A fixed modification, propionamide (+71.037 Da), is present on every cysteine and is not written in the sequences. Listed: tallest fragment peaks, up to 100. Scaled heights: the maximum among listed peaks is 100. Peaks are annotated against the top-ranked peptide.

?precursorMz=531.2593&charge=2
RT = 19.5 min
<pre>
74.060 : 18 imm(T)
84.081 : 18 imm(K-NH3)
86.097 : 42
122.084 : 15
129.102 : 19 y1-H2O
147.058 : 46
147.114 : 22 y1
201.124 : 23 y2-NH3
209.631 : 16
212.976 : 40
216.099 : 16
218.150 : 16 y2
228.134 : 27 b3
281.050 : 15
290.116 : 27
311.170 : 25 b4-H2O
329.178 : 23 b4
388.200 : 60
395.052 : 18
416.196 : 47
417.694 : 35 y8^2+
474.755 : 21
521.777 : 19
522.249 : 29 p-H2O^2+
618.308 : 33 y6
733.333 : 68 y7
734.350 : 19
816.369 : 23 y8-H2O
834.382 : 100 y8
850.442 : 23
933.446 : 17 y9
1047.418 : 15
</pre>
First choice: AGVTDGDEVAK
Confidence: very strong
Theoretical neutral mass: 1060.5037 Da
Error: +0.4 ppm
Share of listed intensity explained: 53%
Cleavages seen: 6 of 10
From protein: Adenosine 5'-monophosphoramidase HINT2 (HINT2, Q8SQ21)
Species: Bos taurus
Order not shown by the fragments: A1-G2, G6-V9

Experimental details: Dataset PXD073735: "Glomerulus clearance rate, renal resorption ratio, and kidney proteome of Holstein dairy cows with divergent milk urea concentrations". Species of origin: Bos taurus. Sample details: strain: German Holstein; material: kidney cortex and medulla; medium: total mixed ration, 15% crude protein. Proteins were cut into peptides with trypsin. MS/MS acquired on Q Exactive HF.